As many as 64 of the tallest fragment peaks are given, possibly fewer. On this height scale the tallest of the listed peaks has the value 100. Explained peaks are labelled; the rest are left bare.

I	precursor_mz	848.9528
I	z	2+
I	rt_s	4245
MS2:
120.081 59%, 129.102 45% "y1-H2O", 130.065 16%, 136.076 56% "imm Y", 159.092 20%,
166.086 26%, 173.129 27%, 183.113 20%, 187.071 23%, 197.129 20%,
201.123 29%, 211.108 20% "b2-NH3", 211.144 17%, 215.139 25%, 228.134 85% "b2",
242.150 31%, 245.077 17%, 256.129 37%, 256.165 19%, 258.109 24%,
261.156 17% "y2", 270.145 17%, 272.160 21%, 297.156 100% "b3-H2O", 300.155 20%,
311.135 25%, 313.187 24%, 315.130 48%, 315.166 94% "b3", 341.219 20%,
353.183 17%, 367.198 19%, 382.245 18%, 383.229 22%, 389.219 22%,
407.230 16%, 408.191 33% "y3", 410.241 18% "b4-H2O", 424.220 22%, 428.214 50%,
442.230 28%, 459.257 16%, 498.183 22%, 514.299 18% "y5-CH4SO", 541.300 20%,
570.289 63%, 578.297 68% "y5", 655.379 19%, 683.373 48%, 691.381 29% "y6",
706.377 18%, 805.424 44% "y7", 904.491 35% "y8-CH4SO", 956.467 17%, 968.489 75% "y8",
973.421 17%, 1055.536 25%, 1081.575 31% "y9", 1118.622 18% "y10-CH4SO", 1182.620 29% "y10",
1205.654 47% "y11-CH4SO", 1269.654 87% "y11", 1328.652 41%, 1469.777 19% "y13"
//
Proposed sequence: LNSISTLYNIGLM[+15.9949]NK [confident]
Modified residues: oxidation on M13 | Chemical formula: C74H125N19O24S | Monoisotopic mass: 1695.8866 Da | Precursor mass error: +2.6 ppm | Intensity explained: 47% | Cleavages seen: 11 of 14 | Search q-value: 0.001 | Source protein: DUF19 domain-containing protein (CELE_F55B11.2, O17891) | Protein positions: 60-74 | Organism: Caenorhabditis elegans | Measured neutral mass: 1695.891 Da | Order not shown by the fragments: L1-N2, G11-L12, N14-K15

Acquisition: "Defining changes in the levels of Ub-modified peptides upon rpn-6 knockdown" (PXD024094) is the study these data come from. The biological material was derived from Caenorhabditis elegans. Sample conditions: material: whole worms; genotype: wild type; time: day 5 of adulthood; extract: diGly (K-ε-GG) peptide enrichment; treatment: vector RNAi (control). Protease for the digest: trypsin. MS2 spectra: HCD, acquired on Q Exactive HF.